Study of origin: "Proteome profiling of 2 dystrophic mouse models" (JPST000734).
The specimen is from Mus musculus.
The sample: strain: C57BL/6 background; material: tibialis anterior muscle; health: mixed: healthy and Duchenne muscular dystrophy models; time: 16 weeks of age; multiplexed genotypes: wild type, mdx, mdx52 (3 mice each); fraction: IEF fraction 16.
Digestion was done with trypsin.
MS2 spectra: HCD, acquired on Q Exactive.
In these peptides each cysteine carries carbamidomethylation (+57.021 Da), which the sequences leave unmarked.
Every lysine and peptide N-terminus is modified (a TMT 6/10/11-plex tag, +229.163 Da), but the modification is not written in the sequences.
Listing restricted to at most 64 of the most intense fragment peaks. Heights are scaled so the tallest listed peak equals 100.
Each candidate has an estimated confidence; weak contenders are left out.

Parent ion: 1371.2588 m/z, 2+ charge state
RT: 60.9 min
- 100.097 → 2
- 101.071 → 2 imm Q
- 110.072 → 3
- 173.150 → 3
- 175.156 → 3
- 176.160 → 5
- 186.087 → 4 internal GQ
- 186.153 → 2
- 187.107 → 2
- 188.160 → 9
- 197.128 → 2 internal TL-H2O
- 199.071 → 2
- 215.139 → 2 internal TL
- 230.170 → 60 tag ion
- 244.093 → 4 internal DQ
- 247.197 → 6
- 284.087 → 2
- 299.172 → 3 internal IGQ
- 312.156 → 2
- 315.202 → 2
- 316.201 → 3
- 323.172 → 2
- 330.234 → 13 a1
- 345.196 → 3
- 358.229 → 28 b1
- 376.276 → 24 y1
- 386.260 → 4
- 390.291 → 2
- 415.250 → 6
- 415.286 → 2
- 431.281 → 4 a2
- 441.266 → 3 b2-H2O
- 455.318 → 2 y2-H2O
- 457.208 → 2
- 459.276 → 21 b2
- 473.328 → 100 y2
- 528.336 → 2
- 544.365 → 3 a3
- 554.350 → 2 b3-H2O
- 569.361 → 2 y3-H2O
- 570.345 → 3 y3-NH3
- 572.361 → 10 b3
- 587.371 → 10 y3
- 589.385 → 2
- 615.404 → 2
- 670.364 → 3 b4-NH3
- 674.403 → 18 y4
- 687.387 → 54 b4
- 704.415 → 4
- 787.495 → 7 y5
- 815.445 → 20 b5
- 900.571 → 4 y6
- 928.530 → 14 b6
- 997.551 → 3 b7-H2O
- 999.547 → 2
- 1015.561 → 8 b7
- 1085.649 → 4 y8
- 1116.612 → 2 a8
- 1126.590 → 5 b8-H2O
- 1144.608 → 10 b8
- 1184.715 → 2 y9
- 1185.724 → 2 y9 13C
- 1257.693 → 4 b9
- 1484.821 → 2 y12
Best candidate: QTLDQLSEIGQDVGQLLSNPK (confidence 0.99)
PTMs: only the fixed ones | Chemical formula: C113[13C]8H203N29[15N]2O40 | Monoisotopic mass: 2740.5013 Da | Bond coverage: 17 of 20 | Stretches of unproven order: G10-D12, G14-Q15